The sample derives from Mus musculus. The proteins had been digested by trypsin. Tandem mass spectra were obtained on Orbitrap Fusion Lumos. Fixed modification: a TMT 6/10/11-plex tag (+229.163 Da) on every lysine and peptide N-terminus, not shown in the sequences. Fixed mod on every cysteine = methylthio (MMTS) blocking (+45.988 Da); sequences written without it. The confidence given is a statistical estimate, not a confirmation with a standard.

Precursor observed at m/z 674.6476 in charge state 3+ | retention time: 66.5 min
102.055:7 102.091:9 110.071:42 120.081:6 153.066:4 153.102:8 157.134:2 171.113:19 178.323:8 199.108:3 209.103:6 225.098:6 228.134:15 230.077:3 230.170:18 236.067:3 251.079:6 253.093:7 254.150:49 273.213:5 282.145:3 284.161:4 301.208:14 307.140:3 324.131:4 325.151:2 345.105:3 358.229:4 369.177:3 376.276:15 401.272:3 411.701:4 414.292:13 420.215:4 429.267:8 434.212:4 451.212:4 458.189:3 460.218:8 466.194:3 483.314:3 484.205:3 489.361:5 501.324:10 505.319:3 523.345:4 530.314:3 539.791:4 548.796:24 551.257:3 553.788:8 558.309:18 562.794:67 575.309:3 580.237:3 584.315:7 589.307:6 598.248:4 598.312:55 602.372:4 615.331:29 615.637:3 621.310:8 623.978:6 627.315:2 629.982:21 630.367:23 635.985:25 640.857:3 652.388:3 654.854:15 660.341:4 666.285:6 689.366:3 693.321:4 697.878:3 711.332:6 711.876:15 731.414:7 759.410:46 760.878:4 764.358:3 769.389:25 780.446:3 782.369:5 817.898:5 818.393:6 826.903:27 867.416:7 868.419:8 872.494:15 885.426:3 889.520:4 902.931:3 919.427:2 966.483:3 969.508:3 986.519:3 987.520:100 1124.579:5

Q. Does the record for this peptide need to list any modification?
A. Affirmative: oxidation on M13.

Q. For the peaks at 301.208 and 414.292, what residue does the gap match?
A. The residue mass of leucine or isoleucine (L/I) is 113.084, which matches the gap of 113.084.

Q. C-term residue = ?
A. M = methionine.

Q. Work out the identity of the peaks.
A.
ion	m/z
b1	301.208
b2	414.292
b3	501.324
b4	630.367
b5	759.410
b6	872.494
b7	987.520
b8	1124.579
b8^2+	562.794
b9^2+	598.312
b10^2+	654.854
b11^2+	711.876
b12^2+	769.389
b3-H2O	483.314
b7-H2O	969.508
b8-H2O^2+	553.788
b9-H2O^2+	589.307
b12-NH3^2+	760.878
a1	273.213
a4	602.372
a5	731.414
internal-HA	209.103
internal-DH-CO	225.098
internal-LN	228.134
internal-ND	230.077
internal-DH	253.093
internal-DHA	324.131
Imm-E	102.055
Imm-H	110.071
tag ion	230.170

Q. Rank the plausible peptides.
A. AISEELDHALNDM[Oxidation]TSM
Posterior probability: 85%
Lower-ranked matches: AISEELDHALNDMTSM[Oxidation] [10%]
The peaks do not settle the modification site.